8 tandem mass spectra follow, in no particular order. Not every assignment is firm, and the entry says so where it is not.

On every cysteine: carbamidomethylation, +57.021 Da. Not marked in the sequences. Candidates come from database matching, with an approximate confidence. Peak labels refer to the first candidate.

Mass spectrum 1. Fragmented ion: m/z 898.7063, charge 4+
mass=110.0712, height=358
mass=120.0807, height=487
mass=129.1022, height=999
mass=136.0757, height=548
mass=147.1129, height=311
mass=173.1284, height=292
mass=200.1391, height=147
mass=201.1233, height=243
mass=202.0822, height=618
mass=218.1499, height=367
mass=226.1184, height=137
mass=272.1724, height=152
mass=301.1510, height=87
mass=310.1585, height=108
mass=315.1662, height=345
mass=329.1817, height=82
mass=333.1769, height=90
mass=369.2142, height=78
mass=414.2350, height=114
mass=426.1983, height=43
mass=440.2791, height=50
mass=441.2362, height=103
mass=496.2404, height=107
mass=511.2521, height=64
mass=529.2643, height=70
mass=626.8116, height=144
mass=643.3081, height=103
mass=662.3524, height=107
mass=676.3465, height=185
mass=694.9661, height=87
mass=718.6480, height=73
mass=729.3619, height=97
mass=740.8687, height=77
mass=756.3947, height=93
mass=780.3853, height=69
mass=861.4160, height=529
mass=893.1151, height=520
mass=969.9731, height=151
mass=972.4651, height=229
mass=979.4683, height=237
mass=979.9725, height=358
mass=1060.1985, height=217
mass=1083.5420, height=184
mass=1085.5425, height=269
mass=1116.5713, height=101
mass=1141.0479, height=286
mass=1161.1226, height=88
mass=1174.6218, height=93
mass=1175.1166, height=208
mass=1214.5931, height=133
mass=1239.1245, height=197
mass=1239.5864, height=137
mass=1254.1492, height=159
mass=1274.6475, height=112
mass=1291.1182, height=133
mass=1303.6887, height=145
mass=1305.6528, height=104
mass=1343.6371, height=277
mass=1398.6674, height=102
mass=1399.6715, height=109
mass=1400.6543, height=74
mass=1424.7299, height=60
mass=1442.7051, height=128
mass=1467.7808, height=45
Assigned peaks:
y6: 780.39
y12: 1467.78
y18(2+): 1083.54
y21(2+): 1254.15
y22(2+): 1303.69
y24(2+): 1424.73
y27(3+): 1060.20
b2: 202.08
b3: 315.17
b4: 414.24
b5: 529.26
b6: 643.31
b10: 1085.54
b5-H2O: 511.25
imm(F): 120.08
imm(Y): 136.08
Interpretation: SNLVDNTNQVEVLQRDPN[Deamidated]SPLYSVKSFEELR
Reliability: moderate, 65%
Runners-up: SNLVDNTNQVEVLQ[Deamidated]RDPNSPLYSVKSFEELR (very low, 20%); something unlisted (very low, 15%)
Measured neutral mass: 3590.796 Da

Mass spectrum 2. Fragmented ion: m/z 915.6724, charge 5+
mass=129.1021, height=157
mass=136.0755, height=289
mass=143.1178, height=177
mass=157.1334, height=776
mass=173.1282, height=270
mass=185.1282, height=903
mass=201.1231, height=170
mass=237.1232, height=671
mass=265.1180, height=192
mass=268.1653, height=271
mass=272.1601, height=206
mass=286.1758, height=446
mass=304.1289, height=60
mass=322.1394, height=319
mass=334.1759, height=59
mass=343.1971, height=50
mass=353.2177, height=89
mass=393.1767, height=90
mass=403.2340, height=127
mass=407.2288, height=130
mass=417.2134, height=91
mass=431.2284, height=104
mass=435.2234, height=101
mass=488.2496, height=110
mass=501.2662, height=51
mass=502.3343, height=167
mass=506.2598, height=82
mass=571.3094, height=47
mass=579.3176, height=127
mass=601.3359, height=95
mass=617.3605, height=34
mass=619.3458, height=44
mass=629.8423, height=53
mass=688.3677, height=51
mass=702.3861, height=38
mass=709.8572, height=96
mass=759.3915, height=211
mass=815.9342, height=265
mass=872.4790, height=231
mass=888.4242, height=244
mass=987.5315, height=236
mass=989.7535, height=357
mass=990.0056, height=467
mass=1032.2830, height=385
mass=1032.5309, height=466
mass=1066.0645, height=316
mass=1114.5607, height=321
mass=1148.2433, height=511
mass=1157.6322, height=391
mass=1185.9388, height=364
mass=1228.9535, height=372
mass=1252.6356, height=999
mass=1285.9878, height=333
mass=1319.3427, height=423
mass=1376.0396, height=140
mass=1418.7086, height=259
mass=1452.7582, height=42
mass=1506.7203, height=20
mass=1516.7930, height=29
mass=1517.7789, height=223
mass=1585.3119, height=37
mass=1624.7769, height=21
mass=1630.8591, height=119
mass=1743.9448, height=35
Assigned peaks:
y4: 502.33
y5: 617.36
y9: 1157.63
y9(2+): 579.32
y10(2+): 629.84
y11: 1418.71
y11(2+): 709.86
y12: 1517.78
y12(2+): 759.39
y13: 1630.86
y13(2+): 815.93
y14: 1743.94
y14(2+): 872.48
y18(2+): 1066.06
b2: 185.13
b3: 286.18
b5: 506.26
b6: 619.35
b3-H2O: 268.17
b4-H2O: 431.23
b5-H2O: 488.25
b6-H2O: 601.34
b7-H2O: 702.39
a2: 157.13
int(GIT): 272.16
int(TYG-H2O): 304.13
int(TYG): 322.14
int(YGI): 334.18
int(TQI): 343.20
int(ATYG): 393.18
int(TYGI): 435.22
imm(Y): 136.08
Interpretation: LATYGITVAELTGDHQLCKEEISATQIIVCTPEKWDIITR as its M+1 isotope
Reliability: high, 90%
Runners-up: none found
Modifications: only the fixed ones
Measured neutral mass: 4573.326 Da (M+1 peak)

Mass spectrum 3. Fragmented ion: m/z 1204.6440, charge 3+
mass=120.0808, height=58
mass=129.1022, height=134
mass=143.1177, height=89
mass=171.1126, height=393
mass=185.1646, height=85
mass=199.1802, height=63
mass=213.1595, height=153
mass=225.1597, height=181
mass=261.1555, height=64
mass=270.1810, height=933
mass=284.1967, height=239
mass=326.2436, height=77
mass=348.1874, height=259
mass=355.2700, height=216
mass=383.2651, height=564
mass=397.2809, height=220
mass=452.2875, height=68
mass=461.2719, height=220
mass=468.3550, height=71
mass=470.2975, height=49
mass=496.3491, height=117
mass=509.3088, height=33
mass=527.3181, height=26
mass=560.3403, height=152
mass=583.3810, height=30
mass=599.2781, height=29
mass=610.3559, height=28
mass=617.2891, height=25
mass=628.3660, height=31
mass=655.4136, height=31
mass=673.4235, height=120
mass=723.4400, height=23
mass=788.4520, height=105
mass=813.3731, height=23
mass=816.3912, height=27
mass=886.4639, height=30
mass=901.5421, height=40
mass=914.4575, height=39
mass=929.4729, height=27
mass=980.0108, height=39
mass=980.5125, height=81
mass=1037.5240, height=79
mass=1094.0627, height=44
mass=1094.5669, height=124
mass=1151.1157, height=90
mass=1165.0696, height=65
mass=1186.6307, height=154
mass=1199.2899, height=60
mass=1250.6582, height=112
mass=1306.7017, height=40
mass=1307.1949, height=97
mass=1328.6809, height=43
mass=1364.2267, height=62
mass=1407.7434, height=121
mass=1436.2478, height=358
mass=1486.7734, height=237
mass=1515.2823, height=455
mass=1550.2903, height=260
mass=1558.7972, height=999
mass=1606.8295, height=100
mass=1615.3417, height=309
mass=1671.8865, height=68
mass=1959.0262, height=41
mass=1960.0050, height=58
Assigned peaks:
y2: 261.16
y3: 348.19
y4: 461.27
y5: 560.34
y6: 673.42
y7: 788.45
y8: 901.54
y14: 1486.77
y16(2+): 886.46
y18: 1960.01
y18(2+): 980.51
y20(2+): 1094.57
y21(2+): 1151.12
y22(2+): 1186.63
y23(2+): 1250.66
y24(2+): 1307.19
y25(2+): 1364.23
y26(2+): 1407.74
y27(2+): 1436.25
y29(2+): 1515.28
y30(2+): 1558.80
y31(2+): 1615.34
y32(2+): 1671.89
b2: 171.11
b3: 270.18
b4: 383.27
b5: 496.35
b6: 583.38
y1-H2O: 129.10
y6-H2O: 655.41
y30-NH3(2+): 1550.29
y31-NH3(2+): 1606.83
b8-H2O: 723.44
a2: 143.12
a4: 355.27
a5: 468.36
int(VL-CO): 185.16
int(VL): 213.16
int(AVL): 284.20
int(VLI): 326.24
int(AVLI): 397.28
Interpretation: VAVLISGTGSNLQALIDSTREPN[Deamidated]SSAQIDIVISNK
Reliability: moderate, 65%
Runners-up: VAVLISGTGSNLQALIDSTREPNSSAQ[Deamidated]IDIVISNK (very low, 25%)
Measured neutral mass: 3610.910 Da

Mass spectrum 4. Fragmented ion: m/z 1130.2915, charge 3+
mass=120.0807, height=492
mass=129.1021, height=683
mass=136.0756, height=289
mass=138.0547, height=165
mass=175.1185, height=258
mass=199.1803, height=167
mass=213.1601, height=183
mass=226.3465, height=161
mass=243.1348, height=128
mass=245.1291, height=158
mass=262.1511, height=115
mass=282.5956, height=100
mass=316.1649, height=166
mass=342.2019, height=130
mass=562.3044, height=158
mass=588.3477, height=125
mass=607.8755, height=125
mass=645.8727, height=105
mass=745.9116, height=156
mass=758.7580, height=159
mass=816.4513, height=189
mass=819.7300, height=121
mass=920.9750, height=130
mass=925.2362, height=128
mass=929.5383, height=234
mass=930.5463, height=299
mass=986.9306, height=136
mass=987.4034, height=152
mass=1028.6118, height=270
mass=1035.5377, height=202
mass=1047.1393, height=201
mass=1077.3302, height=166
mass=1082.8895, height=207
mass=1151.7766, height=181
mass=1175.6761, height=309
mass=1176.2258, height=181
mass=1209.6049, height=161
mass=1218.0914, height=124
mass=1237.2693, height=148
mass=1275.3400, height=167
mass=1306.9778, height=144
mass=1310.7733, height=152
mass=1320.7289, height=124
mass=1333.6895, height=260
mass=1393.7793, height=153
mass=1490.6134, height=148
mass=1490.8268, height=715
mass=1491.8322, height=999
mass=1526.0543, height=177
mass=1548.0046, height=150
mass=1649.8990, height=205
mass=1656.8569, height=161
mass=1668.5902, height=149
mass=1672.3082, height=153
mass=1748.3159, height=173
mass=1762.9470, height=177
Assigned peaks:
y1: 175.12
y2: 262.15
y6: 588.35
y8: 816.45
y9: 929.54
y10: 1028.61
y11: 1175.68
y13: 1393.78
y14: 1490.83
y14(2+): 745.91
b3: 342.20
y2-NH3: 245.13
y3-NH3: 316.16
a2: 199.18
int(PFAFV): 562.30
imm(F): 120.08
y9 isotope: 930.55
y14 isotope: 1491.83
Interpretation: ILDVAQDLKALSMLLN[Deamidated]GTPFAFVIDLAALASR as its M+1 isotope
Reliability: moderate, 65%
Runners-up: ILDVAQ[Deamidated]DLKALSMLLNGTPFAFVIDLAALASR as its M+1 isotope (very low, 25%); something unlisted (very low, 10%)
Measured neutral mass: 3387.853 Da (M+1 peak)

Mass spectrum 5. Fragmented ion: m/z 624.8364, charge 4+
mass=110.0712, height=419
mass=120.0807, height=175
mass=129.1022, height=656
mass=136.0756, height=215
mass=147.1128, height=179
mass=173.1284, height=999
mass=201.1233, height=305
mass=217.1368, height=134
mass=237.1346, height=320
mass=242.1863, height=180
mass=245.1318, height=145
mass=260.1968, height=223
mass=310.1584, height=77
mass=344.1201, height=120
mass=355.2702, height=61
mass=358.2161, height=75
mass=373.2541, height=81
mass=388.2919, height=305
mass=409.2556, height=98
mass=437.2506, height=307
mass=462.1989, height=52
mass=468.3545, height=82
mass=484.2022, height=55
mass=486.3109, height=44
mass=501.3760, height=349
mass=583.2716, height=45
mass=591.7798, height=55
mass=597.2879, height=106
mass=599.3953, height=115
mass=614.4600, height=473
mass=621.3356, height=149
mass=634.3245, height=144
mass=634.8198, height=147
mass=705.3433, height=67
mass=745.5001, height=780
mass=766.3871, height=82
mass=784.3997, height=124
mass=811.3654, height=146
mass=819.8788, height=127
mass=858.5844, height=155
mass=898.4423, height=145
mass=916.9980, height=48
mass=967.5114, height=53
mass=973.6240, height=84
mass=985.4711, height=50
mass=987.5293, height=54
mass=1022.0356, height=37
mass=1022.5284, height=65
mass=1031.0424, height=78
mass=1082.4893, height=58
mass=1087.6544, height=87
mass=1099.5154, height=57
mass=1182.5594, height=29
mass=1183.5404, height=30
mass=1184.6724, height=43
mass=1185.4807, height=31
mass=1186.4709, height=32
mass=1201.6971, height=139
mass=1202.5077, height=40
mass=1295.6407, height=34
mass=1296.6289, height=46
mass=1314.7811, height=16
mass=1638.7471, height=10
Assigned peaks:
y1: 147.11
y2: 260.20
y3: 388.29
y4: 501.38
y5: 614.46
y6: 745.50
y6(2+): 373.25
y7: 858.58
y9: 1087.65
y10: 1201.70
y11: 1314.78
b2: 201.12
b4: 437.25
b6: 621.34
b7: 784.40
b8: 898.44
b9: 985.47
b10: 1099.52
b11: 1182.56
b11(2+): 591.78
b12: 1295.64
b13(2+): 705.34
b15: 1638.75
b15(2+): 819.88
y1-H2O: 129.10
y2-H2O: 242.19
y10-NH3: 1184.67
y18-NH3(2+): 1022.04
b7-H2O: 766.39
b10-NH3: 1082.49
b11-NH3(2+): 583.27
b15-NH3(2+): 811.37
a2: 173.13
a4: 409.26
int(IM-CO): 217.14
int(VH): 237.13
int(IM): 245.13
int(NND): 344.12
int(LIK): 355.27
int(IML): 358.22
int(PSYN): 462.20
int(LIKL): 468.35
int(MLIK): 486.31
imm(H): 110.07
imm(Y): 136.08
y18-NH3(2+) isotope: 1022.53
Interpretation: SIVHPSYNSNT[Dehydrated]LNNDIMLIKLK
Reliability: high, 90%
Runners-up: none found
Modifications: dehydration on T11
Mass error: -1.7 ppm
Measured neutral mass: 2495.316 Da

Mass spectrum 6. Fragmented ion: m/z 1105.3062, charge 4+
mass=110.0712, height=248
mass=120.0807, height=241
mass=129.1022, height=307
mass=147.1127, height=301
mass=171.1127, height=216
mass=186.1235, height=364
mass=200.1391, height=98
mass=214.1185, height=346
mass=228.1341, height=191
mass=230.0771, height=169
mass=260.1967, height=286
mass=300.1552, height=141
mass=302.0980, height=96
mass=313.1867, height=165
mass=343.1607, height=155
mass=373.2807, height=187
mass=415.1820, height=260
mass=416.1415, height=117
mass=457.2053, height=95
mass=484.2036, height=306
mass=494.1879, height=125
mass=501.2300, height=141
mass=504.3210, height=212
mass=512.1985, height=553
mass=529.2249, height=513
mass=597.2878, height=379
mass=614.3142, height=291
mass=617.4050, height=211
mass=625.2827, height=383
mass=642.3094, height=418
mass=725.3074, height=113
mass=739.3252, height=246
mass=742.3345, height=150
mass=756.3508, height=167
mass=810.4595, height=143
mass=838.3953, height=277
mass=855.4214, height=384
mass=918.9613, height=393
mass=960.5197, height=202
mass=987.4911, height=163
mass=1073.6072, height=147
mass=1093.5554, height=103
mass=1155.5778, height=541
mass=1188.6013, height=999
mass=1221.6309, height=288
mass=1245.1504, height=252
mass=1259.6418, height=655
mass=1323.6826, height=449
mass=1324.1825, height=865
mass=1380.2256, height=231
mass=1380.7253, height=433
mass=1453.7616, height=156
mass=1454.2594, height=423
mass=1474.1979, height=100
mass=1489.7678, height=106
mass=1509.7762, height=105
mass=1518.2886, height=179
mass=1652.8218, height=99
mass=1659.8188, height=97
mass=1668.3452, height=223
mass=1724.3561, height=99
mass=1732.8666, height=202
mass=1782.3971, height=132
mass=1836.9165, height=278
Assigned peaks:
y1: 147.11
y2: 260.20
y3: 373.28
y4: 504.32
y5: 617.41
y8: 960.52
y9: 1073.61
y13: 1489.77
y14: 1652.82
y16: 1836.92
y16(2+): 918.96
y17(2+): 987.49
y24(2+): 1323.68
y25(2+): 1380.23
y26(2+): 1453.76
b2: 171.11
b3: 300.16
b4: 415.18
b5: 529.22
b6: 642.31
b7: 756.35
b8: 855.42
y1-H2O: 129.10
b5-NH3: 512.20
b6-NH3: 625.28
b7-NH3: 739.33
b8-NH3: 838.40
a5: 501.23
a6: 614.31
int(NV-CO): 186.12
int(NI-CO): 200.14
int(NV): 214.12
int(NI): 228.13
int(DN): 230.08
int(GED): 302.10
int(NVV): 313.19
int(DNI): 343.16
int(GEDN): 416.14
int(DNIN): 457.21
imm(H): 110.07
imm(F): 120.08
y24(2+) isotope: 1324.18
y25(2+) isotope: 1380.73
y26(2+) isotope: 1454.26
Interpretation: LGEDNINVVEGNEQFISASKSIVHPSYNSNTLNNDIMLIK as its M+1 isotope
Reliability: moderate, 75%
Runners-up: LGEDNINVVEGN[Deamidated]EQFISASKSIVHPSYNSNTLNNDIMLIK (very low, 10%); something unlisted (very low, 15%)
Measured neutral mass: 4417.196 Da (M+1 peak)

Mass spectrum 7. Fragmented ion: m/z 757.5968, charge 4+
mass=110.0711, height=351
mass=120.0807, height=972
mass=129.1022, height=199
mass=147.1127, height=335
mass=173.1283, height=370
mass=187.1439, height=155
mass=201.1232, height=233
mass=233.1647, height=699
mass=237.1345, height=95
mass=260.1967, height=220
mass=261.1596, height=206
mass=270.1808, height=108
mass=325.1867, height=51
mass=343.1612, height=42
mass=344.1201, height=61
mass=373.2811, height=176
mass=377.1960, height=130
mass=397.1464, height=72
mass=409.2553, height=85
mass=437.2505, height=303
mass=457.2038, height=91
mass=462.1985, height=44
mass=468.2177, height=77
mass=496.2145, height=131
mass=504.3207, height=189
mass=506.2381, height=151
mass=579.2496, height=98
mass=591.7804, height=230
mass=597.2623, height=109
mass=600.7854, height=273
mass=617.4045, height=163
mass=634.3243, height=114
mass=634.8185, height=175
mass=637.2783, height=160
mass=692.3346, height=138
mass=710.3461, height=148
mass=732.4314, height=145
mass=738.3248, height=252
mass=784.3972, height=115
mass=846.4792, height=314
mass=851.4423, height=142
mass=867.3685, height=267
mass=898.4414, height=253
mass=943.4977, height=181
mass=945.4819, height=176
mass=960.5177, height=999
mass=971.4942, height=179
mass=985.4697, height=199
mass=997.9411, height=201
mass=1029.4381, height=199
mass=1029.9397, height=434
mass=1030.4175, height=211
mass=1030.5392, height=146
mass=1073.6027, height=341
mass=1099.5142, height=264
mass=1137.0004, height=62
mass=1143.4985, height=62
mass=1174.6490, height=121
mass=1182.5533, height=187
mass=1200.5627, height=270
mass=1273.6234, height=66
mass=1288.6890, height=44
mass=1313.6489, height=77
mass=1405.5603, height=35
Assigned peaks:
y3: 377.20
y4: 506.24
y5: 637.28
y6: 738.32
y7: 867.37
y17(2+): 1029.94
y19(2+): 1137.00
b2: 261.16
a2: 233.16
imm(H): 110.07
imm(F): 120.08
Interpretation: FLSNGHVTIPGQQDKDM[Oxidation]FQ[Deamidated]ETMEAMR
Reliability: low, 45%
Runners-up: FLSN[Deamidated]GHVTIPGQQDKDM[Oxidation]FQETMEAMR (very low, 20%); FLSNGHVTIPGQQ[Deamidated]DKDM[Oxidation]FQETMEAMR (very low, 10%); FLSNGHVTIPGQ[Deamidated]QDKDM[Oxidation]FQETMEAMR (very low, 10%); something unlisted (very low, 15%)
Measured neutral mass: 3026.358 Da

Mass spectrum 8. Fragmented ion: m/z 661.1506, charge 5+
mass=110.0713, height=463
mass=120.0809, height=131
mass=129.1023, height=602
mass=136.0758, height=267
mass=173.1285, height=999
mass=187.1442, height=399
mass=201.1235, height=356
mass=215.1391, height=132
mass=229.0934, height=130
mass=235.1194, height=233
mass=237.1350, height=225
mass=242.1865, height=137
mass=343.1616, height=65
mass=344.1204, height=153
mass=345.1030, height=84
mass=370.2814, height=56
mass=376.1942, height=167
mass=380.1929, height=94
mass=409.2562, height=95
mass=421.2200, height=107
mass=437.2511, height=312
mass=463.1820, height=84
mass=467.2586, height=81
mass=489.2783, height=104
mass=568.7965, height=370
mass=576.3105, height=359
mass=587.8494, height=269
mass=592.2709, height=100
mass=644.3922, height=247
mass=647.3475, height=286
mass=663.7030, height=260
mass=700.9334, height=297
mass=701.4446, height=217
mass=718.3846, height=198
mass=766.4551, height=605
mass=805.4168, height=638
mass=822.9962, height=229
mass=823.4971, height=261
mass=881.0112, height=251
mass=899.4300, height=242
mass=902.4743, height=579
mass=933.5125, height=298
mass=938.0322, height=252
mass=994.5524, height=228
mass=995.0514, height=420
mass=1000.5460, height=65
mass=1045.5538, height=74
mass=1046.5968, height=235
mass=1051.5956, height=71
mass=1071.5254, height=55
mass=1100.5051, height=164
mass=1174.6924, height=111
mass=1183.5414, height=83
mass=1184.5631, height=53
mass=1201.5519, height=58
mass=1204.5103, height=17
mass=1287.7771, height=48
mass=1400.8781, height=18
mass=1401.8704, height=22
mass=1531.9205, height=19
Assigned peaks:
y3: 376.19
y4: 489.28
y5: 576.31
y6: 647.35
y7: 718.38
y8: 805.42
y9: 933.51
y9(2+): 467.26
y10: 1046.60
y11: 1174.69
y11(2+): 587.85
y12: 1287.78
y12(2+): 644.39
y13(2+): 700.93
y14(2+): 766.46
y15(2+): 823.00
y18(2+): 994.55
b2: 201.12
b4: 437.25
b8: 899.43
b10: 1100.51
b11: 1201.55
b11-H2O: 1183.54
b11-H2O(2+): 592.27
a2: 173.13
a4: 409.26
int(TL-CO): 187.14
int(TL): 215.14
int(NN): 229.09
int(HP): 235.12
int(VH): 237.14
int(IK): 242.19
int(NDI): 343.16
int(NND): 344.12
int(KLK): 370.28
int(VHPS): 421.22
int(PSYN[Deamidated]): 463.18
imm(H): 110.07
imm(Y): 136.08
y15(2+) isotope: 823.50
y18(2+) isotope: 995.05
Interpretation: SIVHPSYN[Deamidated]SNTLNNDIMLIKLKSAASLNSR
Reliability: high, 85%
Runners-up: SIVHPSYNSN[Deamidated]TLNNDIMLIKLKSAASLNSR (very low, 10%)
Modifications: deamidation on N8
Mass error: +0.9 ppm
Measured neutral mass: 3300.717 Da

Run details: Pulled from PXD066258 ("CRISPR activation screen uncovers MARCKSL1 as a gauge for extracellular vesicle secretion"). The sample material stems from Homo sapiens. The proteins had been digested by trypsin. The data were collected using HCD fragmentation.